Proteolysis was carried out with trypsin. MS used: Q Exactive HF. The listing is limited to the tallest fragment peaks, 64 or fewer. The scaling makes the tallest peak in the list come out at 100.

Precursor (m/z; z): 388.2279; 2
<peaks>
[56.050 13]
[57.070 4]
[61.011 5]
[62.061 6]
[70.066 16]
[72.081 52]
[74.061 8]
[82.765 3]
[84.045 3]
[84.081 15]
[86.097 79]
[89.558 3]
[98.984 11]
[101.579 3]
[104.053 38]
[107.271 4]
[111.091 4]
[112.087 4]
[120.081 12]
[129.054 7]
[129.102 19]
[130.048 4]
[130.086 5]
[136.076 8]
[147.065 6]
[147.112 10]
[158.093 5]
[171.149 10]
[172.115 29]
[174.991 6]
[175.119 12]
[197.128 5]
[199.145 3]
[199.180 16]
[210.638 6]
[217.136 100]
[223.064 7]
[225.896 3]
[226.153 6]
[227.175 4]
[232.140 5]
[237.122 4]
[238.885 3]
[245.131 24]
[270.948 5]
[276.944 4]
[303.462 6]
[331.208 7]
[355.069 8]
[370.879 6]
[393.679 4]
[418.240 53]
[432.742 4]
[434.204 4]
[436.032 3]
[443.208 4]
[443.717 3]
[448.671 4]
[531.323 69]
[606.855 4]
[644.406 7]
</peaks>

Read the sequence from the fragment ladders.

Neutral precursor mass: 774.441 Da, from m/z 388.2279 at charge 2+.

Reading the y ions from the C-terminus, with water plus a proton (19.018) as the start:
y1 175.119: +156.101 = R
y2 232.140: +57.021 = G
y3 331.208: +99.068 = V
y4 418.240: +87.032 = S
y5 531.323: +113.083 = L/I
y6 644.406: +113.083 = L/I
Last y ion to MH+: 131.04 = M

The peptide that matches is MLISVGR, with a calculated mass of 774.442 Da. Note that the steps do not separate L from I.

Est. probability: 0.99
Identified fragments: {"y1": 175.119, "y2": 232.140, "y3": 331.208, "y4": 418.240, "y5": 531.323, "y6": 644.406, "b2": 245.131, "y1-NH3": 158.093, "a2": 217.136, "internal LI-CO": 199.180, "internal LI": 227.175, "immonium V": 72.081, "immonium L/I": 86.097, "immonium M": 104.053, "immonium R-NH3": 112.087}